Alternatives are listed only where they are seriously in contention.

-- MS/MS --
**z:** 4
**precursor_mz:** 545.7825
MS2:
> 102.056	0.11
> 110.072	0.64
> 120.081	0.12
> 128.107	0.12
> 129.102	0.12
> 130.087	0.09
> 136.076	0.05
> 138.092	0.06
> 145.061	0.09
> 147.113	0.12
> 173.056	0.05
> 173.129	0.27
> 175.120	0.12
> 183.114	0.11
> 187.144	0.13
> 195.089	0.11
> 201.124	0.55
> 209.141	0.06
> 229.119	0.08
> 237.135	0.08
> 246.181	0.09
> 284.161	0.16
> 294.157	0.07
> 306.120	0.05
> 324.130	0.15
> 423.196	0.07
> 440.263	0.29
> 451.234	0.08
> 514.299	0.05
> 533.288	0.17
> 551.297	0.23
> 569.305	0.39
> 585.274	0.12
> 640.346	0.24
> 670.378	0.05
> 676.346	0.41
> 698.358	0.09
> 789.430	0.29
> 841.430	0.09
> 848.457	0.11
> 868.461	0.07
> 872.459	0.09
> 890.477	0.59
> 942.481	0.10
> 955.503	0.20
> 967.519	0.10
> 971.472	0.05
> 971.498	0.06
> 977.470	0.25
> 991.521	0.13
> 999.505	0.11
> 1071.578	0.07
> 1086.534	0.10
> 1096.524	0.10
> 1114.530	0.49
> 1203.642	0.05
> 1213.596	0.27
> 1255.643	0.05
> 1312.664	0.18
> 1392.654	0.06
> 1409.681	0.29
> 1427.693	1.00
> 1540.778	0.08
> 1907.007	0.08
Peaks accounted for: 102.056 immonium E, 110.072 immonium H, 129.102 y1-H2O, 130.087 y1-NH3, 136.076 immonium Y, 145.061 a2, 147.113 y1, 173.056 b2, 195.089 internal-GH, 201.124 internal-DL-CO, 209.141 internal-HV-CO, 229.119 internal-DL, 237.135 internal-HV, 246.181 y2, 294.157 internal-GHV, 306.120 internal-EGH-H2O, 324.130 internal-EGH, 423.196 internal-EGHV, 440.263 y4, 451.234 internal-HVVD, 551.297 y5-H2O, 569.305 y5, 640.346 y6, 868.461 y8, 967.519 y9, 977.470 b9, 1086.534 a10, 1096.524 b10-H2O, 1114.530 b10, 1203.642 y11, 1213.596 b11, 1312.664 b12, 1409.681 b13-H2O, 1427.693 b13, 1540.778 b14, 1907.007 y17
Best hit: DGTGVRDYIHVVDLAEGHVK (prob. 99%)
Elemental formula: C95H150N28O31 | Error: -0.6 ppm | Matched intensity: 63% | Bonds covered: 12 of 19 | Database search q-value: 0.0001 | Protein match: UDP-glucose 4-epimerase (galE, P55180) | Residues: 225-244 | Neutral mass: 2179.101 Da

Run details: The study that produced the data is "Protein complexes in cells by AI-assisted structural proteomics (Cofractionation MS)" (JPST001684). Organism of origin: Bacillus subtilis subsp. subtilis str. 168. The sample: strain: 168. The proteins were cleaved with trypsin. Data were collected on Q Exactive.